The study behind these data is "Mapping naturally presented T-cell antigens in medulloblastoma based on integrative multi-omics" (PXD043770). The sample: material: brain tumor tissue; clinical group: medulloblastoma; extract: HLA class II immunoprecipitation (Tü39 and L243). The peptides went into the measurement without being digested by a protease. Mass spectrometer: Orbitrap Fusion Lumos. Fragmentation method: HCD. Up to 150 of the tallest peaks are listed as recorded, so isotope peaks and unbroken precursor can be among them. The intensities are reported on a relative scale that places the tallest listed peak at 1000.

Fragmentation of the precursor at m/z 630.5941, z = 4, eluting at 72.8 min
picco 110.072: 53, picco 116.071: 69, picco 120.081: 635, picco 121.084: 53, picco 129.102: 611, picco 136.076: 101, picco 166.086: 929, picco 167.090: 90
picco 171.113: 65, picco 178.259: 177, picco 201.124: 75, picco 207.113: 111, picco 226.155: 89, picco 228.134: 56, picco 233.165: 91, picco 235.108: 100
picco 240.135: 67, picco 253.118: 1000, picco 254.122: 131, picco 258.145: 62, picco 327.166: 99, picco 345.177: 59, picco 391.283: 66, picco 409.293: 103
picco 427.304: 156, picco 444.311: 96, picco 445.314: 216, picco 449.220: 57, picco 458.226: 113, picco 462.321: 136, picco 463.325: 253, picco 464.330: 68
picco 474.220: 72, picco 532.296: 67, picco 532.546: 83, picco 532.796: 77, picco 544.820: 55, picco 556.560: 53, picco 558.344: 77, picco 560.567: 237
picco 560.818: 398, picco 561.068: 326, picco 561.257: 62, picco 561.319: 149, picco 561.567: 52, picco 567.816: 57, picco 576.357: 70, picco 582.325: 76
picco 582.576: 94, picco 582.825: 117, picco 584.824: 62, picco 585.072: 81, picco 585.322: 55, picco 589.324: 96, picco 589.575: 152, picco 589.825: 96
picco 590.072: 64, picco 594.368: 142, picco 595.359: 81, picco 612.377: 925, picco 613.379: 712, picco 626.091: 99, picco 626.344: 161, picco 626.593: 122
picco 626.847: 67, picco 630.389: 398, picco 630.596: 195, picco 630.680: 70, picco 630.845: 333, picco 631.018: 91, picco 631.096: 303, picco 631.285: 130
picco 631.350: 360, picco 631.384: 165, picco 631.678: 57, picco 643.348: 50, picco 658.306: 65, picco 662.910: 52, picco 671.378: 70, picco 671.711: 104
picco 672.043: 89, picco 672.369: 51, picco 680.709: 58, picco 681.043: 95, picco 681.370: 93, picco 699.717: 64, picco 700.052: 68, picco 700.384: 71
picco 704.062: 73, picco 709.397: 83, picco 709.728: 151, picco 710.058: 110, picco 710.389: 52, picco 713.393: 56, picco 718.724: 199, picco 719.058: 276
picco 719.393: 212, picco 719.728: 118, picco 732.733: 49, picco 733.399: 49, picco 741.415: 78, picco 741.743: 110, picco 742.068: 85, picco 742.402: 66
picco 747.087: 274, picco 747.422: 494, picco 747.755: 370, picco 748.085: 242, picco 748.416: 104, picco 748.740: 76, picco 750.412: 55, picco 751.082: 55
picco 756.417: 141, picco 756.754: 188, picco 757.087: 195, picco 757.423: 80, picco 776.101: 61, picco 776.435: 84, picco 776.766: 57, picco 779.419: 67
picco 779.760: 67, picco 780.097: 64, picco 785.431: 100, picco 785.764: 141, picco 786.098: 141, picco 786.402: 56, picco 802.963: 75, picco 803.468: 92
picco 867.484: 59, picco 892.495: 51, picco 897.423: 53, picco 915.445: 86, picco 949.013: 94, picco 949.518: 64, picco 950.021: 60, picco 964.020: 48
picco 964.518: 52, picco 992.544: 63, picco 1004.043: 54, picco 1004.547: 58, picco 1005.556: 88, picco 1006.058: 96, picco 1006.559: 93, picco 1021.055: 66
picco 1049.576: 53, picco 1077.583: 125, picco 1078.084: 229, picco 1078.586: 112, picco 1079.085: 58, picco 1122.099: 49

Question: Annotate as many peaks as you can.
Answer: Imm-F = 120.081, Imm-F+i = 121.084, y1 = 166.086, y1+i = 167.090, int. IGG = 228.134, y2-H2O = 235.108, b2-H2O = 240.135, y2 = 253.118, y2+i = 254.122, b2 = 258.145, b3-H2O = 327.166, b3 = 345.177, b8-H2O(2+) = 449.220, b8(2+) = 458.226, b4 = 474.220, b5 = 561.257, p-H2O(4+) = 626.091, p-H2O(4+)+i = 626.344, p-H2O(4+)+2i = 626.593, p-H2O(4+)+3i = 626.847, p(4+) = 630.596, p(4+)+i = 630.845, p(4+)+2i = 631.096, p(4+)+3i = 631.350, b6 = 658.306, b17(3+) = 680.709, b17(3+)+i = 681.043, b18(3+) = 699.717, b18(3+)+i = 700.052, b18(3+)+2i = 700.384, b19(3+) = 718.724, b19(3+)+i = 719.058, b19(3+)+2i = 719.393, b19(3+)+3i = 719.728, b20(3+) = 756.417, b20(3+)+i = 756.754, b20(3+)+2i = 757.087, b20(3+)+3i = 757.423, b21(3+) = 785.431, b21(3+)+i = 785.764, b21(3+)+2i = 786.098, b7 = 786.402, y14(2+) = 802.963, y14(2+)+i = 803.468, y15(2+) = 867.484, b8 = 915.445, b16(2+) = 964.020, b16(2+)+i = 964.518, b19(2+) = 1077.583, b19(2+)+i = 1078.084, b19(2+)+2i = 1078.586, b19(2+)+3i = 1079.085

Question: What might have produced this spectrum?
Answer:
#1 (+42.01)-SKSESPKEPEQLRKLFIGGLSF 0.99

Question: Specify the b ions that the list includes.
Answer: b2, b3, b4, b5, b6, b7, b8, b16, b17, b18, b19, b20 and b21.

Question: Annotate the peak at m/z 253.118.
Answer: For m/z 253.118, the assignment is y2: the last 2 residues (SF), charge 1+.

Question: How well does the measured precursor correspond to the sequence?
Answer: Against the calculated m/z of 630.5931, the error is +1.6 ppm.